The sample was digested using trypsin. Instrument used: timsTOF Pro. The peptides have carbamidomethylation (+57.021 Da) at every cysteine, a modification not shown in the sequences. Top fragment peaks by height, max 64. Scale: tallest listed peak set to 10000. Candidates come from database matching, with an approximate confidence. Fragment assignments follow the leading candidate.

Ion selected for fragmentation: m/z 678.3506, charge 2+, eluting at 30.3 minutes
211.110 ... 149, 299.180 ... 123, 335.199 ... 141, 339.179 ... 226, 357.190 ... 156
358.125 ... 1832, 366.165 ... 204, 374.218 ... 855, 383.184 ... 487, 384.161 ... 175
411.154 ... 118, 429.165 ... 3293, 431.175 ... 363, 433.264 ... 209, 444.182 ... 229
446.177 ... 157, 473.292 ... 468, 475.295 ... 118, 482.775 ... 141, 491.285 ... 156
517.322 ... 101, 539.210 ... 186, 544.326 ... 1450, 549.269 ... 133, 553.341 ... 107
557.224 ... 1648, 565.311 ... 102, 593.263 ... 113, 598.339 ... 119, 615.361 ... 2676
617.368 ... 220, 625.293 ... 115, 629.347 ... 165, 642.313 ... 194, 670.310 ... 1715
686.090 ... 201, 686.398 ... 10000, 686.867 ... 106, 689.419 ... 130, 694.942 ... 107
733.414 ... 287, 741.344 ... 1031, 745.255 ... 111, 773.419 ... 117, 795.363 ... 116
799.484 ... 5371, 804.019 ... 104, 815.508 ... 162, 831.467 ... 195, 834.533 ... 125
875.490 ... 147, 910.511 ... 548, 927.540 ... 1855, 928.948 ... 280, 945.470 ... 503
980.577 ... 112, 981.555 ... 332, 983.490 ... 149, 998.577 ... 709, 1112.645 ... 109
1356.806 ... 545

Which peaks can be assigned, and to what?
- 374.218: y3
- 473.292: y4
- 544.326: y5
- 615.361: y6
- 686.398: y7
- 799.484: y8
- 927.540: y9
- 998.577: y10
- 358.125: b3
- 429.165: b4
- 557.224: b5
- 670.310: b6
- 741.344: b7
- 357.190: y3-NH3
- 598.339: y6-NH3
- 910.511: y9-NH3
- 981.555: y10-NH3
- 491.285: y10-NH3^2
- 411.154: b4-H2O
- 539.210: b5-H2O
- 795.363: b8-NH3
- 642.313: a6

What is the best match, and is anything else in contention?
  (+42.01)-ADEAQIAAAVQAR	0.99

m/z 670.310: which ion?
The peak at m/z 670.310 comes from b6, that is, the first 6 residues (ADEAQI), charge 1+.